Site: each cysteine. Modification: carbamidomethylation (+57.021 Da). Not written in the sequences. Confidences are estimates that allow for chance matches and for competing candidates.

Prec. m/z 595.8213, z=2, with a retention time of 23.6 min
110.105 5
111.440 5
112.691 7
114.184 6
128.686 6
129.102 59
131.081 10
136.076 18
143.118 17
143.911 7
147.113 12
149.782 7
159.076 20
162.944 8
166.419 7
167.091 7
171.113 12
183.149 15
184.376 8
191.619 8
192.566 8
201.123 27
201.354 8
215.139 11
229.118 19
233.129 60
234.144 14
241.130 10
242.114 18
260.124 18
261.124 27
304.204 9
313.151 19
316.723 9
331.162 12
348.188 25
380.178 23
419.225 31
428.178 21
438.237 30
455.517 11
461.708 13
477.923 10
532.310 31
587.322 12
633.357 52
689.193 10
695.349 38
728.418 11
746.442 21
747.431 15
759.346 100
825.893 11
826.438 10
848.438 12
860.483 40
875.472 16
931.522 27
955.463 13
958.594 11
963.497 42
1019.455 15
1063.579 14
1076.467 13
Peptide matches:
1. TGTANLTIANSK	99%
Monoisotopic mass: 1189.6303 Da
Bonds covered: 10 of 11
Source protein: Lipid/polyisoprenoid-binding YceI-like domain-containing protein (Fjoh_1780, A5FJ04)
Taxon: Flavobacterium johnsoniae
Residues whose order the peaks leave open: T1-G2
Fragment assignments:
110.105 5 none
111.440 5 none
112.691 7 none
114.184 6 none
128.686 6 none
129.102 59 y1-H2O
131.081 10 a2
136.076 18 none
143.118 17 none
143.911 7 none
147.113 12 y1
149.782 7 none
159.076 20 b2
162.944 8 none
166.419 7 none
167.091 7 none
171.113 12 none
183.149 15 none
184.376 8 none
191.619 8 none
192.566 8 none
201.123 27 none
201.354 8 none
215.139 11 none
229.118 19 none
233.129 60 none
234.144 14 y2
241.130 10 none
242.114 18 b3-H2O
260.124 18 b3
261.124 27 none
304.204 9 none
313.151 19 b4-H2O
316.723 9 none
331.162 12 b4
348.188 25 y3
380.178 23 none
419.225 31 y4
428.178 21 b5-NH3
438.237 30 none
455.517 11 none
461.708 13 none
477.923 10 none
532.310 31 y5
587.322 12 none
633.357 52 y6
689.193 10 none
695.349 38 none
728.418 11 none
746.442 21 y7
747.431 15 none
759.346 100 none
825.893 11 none
826.438 10 b9-NH3
848.438 12 none
860.483 40 y8
875.472 16 none
931.522 27 y9
955.463 13 none
958.594 11 none
963.497 42 none
1019.455 15 none
1063.579 14 none
1076.467 13 none

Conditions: Sampled organism(s): Flavobacterium johnsoniae UW101. Conditions of this sample: strain: UW101; extract: SDS-PAGE gel bands, trypsin digest. The protease here was trypsin. The spectra were recorded on Orbitrap Fusion Lumos.